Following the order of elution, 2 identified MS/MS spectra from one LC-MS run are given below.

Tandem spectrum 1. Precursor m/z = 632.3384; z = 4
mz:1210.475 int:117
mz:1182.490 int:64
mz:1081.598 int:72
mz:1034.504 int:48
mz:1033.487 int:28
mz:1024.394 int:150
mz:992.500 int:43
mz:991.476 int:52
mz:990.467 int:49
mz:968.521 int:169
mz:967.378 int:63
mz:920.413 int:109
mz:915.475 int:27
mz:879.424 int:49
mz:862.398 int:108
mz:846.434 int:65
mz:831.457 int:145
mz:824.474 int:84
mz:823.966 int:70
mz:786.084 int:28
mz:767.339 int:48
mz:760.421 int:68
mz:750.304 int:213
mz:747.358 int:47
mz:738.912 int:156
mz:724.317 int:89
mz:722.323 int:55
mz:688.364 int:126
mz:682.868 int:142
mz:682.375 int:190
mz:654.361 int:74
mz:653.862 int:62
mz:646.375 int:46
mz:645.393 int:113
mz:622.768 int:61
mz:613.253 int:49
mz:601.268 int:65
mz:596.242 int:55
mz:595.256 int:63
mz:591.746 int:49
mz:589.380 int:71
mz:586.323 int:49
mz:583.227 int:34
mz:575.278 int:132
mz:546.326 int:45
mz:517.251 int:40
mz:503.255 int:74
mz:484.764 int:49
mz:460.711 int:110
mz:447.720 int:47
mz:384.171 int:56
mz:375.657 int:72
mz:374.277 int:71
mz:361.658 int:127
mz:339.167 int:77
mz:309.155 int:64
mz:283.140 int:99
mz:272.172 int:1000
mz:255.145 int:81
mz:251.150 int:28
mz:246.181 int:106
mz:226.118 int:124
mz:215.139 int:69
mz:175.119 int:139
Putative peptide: [Carbamyl]-KAEEEHLGILGPQLHADVGDKVK, 0.99
Modified residues: carbamylation on the N-terminus
Explained intensity: 42%
Bonds covered: 13 of 22
Ion assignments: 226.118 b2-NH3; 246.181 y2; 283.140 int GPQ; 374.277 y3; 375.657 b6-NH3++; 384.171 b6++; 460.711 b8-NH3++; 484.764 y9++; 517.251 b9-NH3++; 546.326 y5; 613.253 b5-NH3; 645.393 y6; 653.862 y12++; 654.361 y12++ M+1; 682.375 y13++; 738.912 y14++; 750.304 b6-NH3; 760.421 y7; 767.339 b6; 823.966 y16++; 824.474 y16++ M+1; 831.457 y8; 862.398 b7-H2O; 920.413 b8-NH3; 968.521 y9; 1033.487 b9-NH3; 1081.598 y10

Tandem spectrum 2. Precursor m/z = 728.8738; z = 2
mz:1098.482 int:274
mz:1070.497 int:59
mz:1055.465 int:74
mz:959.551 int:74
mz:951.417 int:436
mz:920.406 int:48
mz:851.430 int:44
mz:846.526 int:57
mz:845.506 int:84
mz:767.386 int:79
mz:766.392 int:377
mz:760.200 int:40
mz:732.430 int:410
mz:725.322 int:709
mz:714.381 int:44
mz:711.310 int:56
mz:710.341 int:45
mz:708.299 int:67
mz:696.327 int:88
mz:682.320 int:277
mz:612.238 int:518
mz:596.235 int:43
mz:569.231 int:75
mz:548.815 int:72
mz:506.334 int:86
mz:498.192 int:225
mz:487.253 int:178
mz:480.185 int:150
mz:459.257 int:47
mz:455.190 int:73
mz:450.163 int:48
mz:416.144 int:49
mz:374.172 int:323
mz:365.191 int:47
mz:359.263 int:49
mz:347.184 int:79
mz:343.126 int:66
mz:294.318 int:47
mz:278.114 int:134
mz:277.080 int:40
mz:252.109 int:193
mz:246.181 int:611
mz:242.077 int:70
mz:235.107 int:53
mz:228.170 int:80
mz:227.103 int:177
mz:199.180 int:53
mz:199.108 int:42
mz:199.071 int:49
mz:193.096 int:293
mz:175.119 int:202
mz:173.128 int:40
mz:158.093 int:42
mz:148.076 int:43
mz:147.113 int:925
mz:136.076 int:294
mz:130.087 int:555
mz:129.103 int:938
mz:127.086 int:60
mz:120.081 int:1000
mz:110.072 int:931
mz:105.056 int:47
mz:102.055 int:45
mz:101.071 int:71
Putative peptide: [Carbamyl]-DTTHNLPEFIVK, 0.99
Modified residues: carbamylation on the N-terminus
Explained intensity: 75%
Bonds covered: 8 of 11
Ion assignments: 102.055 imm E; 110.072 imm H; 120.081 imm F; 129.103 y1-H2O; 130.087 y1-NH3; 147.113 y1; 199.108 int PE-CO; 227.103 int PE; 228.170 y2-H2O; 242.077 b2-H2O; 246.181 y2; 252.109 int HN; 343.126 b3-H2O; 359.263 y3; 365.191 int HNL; 374.172 int PEF; 480.185 b4-H2O; 487.253 int LPEF; 498.192 b4; 506.334 y4; 548.815 y9++; 612.238 b5; 708.299 b6-NH3; 725.322 b6; 732.430 y6; 845.506 y7; 951.417 b8; 959.551 y8; 1070.497 a9; 1098.482 b9

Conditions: The specimen is from Homo sapiens. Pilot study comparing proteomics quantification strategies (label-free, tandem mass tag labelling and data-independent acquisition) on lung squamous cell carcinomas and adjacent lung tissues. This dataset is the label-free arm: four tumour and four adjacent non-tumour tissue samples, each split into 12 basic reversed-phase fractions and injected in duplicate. The sample: material: lung tissue; clinical group: lung squamous cell carcinoma tumor; method: label-free LC-MS/MS, Q Exactive, basic reversed-phase fractionation; fraction: bRPLC fraction 03. The enzyme used for digestion was trypsin. Fragmentation was done with HCD.